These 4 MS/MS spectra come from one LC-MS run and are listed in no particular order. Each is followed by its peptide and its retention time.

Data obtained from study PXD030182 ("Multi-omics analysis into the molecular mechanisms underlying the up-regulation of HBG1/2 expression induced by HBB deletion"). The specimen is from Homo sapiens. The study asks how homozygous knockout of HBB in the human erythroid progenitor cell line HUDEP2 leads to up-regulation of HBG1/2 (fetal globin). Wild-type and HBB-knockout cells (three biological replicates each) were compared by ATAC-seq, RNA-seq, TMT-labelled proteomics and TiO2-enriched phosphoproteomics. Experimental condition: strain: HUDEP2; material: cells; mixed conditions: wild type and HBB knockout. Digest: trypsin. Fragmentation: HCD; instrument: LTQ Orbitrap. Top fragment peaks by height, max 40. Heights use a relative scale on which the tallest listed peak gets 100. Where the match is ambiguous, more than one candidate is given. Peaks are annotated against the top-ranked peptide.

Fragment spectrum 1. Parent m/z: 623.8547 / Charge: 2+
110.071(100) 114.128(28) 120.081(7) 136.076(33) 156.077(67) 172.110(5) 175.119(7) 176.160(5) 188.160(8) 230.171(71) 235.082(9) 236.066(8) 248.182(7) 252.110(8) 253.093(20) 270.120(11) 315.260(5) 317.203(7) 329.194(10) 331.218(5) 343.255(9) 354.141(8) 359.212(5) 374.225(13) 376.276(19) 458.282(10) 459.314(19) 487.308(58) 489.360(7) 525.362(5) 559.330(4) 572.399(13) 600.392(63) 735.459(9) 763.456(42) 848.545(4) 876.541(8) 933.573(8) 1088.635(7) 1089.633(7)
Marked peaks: 156.08 y1 | 270.12 y2 | 317.20 b1 | 374.23 b2 | 487.31 b3 | 600.39 b4 | 763.46 b5 | 876.54 b6 | 252.11 y2-H2O | 253.09 y2-NH3 | 354.14 y3-NH3 | 459.31 a3 | 572.40 a4 | 735.46 a5 | 848.55 a6 | 110.07 Imm-H | 136.08 Imm-Y | 230.17 intact tag
Candidates, best first:
1) [TMT6plex]-SGLIYLTNH (99%)
Eluted at 76.0 min

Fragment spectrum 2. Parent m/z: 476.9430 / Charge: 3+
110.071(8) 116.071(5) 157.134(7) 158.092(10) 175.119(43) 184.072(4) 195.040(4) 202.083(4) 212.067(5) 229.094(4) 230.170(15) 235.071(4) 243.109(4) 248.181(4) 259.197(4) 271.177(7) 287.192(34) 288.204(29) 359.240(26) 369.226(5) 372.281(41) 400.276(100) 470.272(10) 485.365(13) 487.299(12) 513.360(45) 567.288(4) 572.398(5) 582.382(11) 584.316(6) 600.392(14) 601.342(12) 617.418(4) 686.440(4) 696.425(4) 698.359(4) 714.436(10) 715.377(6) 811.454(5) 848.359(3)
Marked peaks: 175.12 y1 | 288.20 y2 | 359.24 y3 | 487.30 y4 | 601.34 y5 | 287.19 b1 | 400.28 b2 | 513.36 b3 | 600.39 b4 | 714.44 b5 | 158.09 y1-NH3 | 271.18 y2-NH3 | 470.27 y4-NH3 | 584.32 y5-NH3 | 698.36 y6-NH3 | 582.38 b4-H2O | 696.43 b5-H2O | 811.45 b6-NH3 | 259.20 a1 | 372.28 a2 | 485.37 a3 | 572.40 a4 | 686.44 a5 | 184.07 int SN-H2O | 202.08 int SN | 229.09 int NN | 243.11 int NQ | 230.17 intact tag
Candidates, best first:
1) [TMT6plex]-GLLSNNNQALR (99%)
Eluted at 58.2 min

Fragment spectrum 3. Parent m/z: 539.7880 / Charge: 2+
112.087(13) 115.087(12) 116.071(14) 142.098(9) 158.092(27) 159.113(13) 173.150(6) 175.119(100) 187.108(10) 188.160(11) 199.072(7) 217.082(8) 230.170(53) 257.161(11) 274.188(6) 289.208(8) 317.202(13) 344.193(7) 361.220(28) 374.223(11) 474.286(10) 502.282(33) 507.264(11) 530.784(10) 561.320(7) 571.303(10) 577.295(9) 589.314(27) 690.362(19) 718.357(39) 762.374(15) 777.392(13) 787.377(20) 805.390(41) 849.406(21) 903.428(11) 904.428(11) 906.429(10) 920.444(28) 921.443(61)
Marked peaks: 175.12 y1 | 274.19 y2 | 361.22 y3 | 577.30 y5 | 762.37 y7 | 317.20 b1 | 374.22 b2 | 502.28 b3 | 589.31 b4 | 718.36 b5 | 805.39 b6 | 158.09 y1-NH3 | 257.16 y2-NH3 | 344.19 y3-NH3 | 571.30 b4-H2O | 787.38 b6-H2O | 289.21 a1 | 474.29 a3 | 561.32 a4 | 690.36 a5 | 777.39 a6 | 530.78 parent-H2O 2+ | 159.11 int SV-CO | 187.11 int SV | 199.07 int SE-H2O | 217.08 int SE | 112.09 Imm-R-NH3 | 230.17 intact tag
Candidates, best first:
1) [TMT6plex]-SGQSESVR (99%)
Eluted at 15.8 min

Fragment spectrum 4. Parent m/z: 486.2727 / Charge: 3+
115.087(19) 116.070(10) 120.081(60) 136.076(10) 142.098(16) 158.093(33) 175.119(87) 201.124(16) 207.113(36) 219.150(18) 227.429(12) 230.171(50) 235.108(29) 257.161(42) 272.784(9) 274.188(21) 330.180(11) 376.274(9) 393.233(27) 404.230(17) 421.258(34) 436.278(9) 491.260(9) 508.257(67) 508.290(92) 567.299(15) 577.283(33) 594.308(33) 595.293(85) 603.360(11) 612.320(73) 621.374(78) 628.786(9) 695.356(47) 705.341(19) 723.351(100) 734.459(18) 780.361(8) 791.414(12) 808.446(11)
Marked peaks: 175.12 y1 | 274.19 y2 | 421.26 y3 | 508.29 y4 | 621.37 y5 | 734.46 y6 | 393.23 b1 | 508.26 b2 | 595.29 b3 | 723.35 b4 | 158.09 y1-NH3 | 257.16 y2-NH3 | 404.23 y3-NH3 | 491.26 y4-NH3 | 603.36 y5-H2O | 577.28 b3-H2O | 705.34 b4-H2O | 567.30 a3 | 695.36 a4 | 201.12 int LS | 207.11 int SF-CO | 235.11 int SF | 120.08 Imm-F | 136.08 Imm-Y | 230.17 intact tag
Candidates, best first:
1) [TMT6plex]-YN[Deamidated]SQLLSFVR (99%)
Eluted at 99.5 min